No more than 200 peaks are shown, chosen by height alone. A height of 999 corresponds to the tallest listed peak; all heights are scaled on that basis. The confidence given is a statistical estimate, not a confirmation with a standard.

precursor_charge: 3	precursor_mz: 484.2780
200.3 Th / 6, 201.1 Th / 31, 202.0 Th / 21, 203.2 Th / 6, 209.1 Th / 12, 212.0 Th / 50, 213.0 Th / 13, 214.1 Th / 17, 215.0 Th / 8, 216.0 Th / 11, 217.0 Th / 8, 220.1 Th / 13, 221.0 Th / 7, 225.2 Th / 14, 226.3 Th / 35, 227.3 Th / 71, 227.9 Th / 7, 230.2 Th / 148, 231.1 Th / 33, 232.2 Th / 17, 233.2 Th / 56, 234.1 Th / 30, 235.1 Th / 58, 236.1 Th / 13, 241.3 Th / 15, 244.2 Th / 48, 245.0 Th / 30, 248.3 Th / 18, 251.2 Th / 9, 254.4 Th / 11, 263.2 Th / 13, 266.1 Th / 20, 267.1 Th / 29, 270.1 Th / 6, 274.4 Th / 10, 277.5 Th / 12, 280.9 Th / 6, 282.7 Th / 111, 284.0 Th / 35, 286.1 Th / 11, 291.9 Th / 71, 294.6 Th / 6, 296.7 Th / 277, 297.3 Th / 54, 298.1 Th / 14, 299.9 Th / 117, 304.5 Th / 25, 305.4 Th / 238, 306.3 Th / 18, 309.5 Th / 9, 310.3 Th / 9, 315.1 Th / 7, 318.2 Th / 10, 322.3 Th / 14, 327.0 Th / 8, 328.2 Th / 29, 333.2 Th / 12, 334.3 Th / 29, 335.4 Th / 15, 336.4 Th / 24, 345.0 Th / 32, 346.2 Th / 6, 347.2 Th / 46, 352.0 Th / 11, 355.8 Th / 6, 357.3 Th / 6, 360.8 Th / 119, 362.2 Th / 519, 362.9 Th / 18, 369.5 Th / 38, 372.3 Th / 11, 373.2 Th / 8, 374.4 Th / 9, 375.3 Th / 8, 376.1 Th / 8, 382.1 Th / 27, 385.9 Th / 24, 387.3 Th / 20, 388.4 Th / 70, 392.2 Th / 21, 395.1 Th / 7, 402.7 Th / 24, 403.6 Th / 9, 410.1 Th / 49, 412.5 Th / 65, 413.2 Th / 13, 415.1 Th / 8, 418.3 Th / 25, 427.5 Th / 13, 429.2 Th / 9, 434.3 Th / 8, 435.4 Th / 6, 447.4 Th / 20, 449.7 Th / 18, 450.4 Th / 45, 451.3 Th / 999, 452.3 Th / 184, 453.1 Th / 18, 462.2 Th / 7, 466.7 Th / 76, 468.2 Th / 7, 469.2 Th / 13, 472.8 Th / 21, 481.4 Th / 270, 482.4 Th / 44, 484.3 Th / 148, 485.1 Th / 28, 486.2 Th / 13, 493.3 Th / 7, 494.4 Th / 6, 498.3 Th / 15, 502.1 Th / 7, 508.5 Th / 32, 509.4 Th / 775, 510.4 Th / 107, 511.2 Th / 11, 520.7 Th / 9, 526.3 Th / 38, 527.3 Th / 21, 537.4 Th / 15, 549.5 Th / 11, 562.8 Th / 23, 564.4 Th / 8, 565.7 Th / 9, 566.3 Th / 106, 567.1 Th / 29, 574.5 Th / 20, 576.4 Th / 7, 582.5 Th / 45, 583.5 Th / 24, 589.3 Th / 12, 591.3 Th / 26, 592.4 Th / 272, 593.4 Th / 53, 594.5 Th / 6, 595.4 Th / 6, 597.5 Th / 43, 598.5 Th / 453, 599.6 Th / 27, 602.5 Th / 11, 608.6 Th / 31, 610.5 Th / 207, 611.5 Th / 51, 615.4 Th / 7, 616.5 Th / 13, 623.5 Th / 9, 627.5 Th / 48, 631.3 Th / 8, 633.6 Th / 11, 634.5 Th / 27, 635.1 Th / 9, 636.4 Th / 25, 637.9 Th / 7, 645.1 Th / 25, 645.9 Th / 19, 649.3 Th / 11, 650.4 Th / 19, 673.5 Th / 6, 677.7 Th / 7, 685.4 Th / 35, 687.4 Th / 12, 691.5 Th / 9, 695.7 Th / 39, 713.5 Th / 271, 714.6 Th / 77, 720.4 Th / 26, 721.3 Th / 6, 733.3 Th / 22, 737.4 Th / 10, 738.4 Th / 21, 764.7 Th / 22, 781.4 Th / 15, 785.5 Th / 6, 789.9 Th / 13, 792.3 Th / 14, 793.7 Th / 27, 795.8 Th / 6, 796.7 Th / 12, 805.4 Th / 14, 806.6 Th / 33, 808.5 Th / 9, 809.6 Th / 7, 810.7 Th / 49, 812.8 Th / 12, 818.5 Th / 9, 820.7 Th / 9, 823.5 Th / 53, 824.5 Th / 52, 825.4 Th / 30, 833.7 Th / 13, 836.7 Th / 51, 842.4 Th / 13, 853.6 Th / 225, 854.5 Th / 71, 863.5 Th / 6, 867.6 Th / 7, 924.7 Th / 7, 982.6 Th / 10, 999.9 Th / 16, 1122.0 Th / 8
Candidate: (tmtpro)-GFTQDFK(tmtpro)
Chance of being right: 98%
Modifications: a TMTpro tag on the N-terminus and a TMTpro tag on K7 | Molecular formula: C55[13C]14H105N11[15N]4O18 | Calculated monoisotopic mass: 1449.8113 Da | Precursor mass error: +0.6 ppm | Cleavages seen: 6 of 6 | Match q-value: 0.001 | Stretches of unproven order: none
Labelled peaks:
451.3 y(1)
509.4 b(2)
362.2 b(1)
598.5 y(2)
592.4 b(3)-H2O
713.5 y(3)
481.4 a(2)
853.6 b(5)
610.5 b(3)
452.3 y(1) isotope
360.8 b(4)-H2O++
299.9 y(2)++
510.4 b(2) isotope
714.6 y(3) isotope
854.5 b(5) isotope
593.4 b(3)-H2O isotope
611.5 b(3) isotope
334.3 a(1)
599.6 y(2) isotope
738.4 b(4)

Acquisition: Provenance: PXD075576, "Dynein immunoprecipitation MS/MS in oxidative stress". The sample material stems from Homo sapiens. Digestion protease: trypsin. Tandem mass spectra were obtained on Orbitrap Eclipse by means of HCD fragmentation. Fragment masses are of low resolution, good to about 0.5 m/z.